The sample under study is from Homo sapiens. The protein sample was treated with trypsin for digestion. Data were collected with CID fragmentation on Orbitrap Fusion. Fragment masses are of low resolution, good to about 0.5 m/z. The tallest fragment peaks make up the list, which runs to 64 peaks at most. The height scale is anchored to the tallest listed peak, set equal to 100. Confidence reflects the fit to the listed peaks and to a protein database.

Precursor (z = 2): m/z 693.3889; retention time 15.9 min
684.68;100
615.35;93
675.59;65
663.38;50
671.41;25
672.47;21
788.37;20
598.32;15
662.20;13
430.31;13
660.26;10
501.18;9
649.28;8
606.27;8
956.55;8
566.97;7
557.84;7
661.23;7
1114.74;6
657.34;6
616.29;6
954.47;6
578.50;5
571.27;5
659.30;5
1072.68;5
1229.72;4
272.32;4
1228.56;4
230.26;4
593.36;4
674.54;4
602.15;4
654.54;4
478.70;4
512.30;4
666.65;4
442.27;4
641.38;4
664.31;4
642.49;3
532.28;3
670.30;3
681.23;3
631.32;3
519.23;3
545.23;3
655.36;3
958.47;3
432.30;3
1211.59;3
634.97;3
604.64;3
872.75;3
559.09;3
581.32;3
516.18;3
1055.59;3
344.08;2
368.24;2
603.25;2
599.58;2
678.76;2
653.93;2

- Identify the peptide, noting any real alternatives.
  [TMT6plex]-AEATGEK[Acetyl]RPR
ID confidence: 99%

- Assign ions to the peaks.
  430.31 b2
478.70 y8++
501.18 b3
581.32 y4-NH3
598.32 y4
606.27 b9++
631.32 a5
641.38 b5-H2O
659.30 b5
684.68 parent-H2O++
788.37 b6
956.55 y8
958.47 b7
1211.59 b9

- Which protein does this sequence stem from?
  High mobility group protein HMGI-C (HMGA2, P52926), residues 68 to 77.

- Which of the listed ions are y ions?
  y4 and y8.